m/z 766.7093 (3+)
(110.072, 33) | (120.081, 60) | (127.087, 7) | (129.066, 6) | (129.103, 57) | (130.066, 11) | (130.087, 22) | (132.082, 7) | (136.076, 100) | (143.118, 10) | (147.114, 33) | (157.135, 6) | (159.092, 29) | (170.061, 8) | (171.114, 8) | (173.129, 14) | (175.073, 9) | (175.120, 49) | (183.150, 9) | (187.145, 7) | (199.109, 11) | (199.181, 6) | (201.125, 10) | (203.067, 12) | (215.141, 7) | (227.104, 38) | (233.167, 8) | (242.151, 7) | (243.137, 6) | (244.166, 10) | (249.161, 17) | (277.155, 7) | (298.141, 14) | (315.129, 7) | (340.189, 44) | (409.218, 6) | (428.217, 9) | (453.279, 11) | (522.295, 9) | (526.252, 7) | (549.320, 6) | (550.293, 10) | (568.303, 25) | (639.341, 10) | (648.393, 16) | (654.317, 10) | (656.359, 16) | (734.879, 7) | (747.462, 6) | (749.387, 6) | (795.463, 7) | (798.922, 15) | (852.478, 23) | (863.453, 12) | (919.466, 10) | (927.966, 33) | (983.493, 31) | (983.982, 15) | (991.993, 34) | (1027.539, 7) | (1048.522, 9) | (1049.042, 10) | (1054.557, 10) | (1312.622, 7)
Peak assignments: nothing assigned
Suggested sequence: unknown
Observed mass: 2297.106 Da

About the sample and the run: The proteins were cleaved with trypsin. Frag. method: HCD.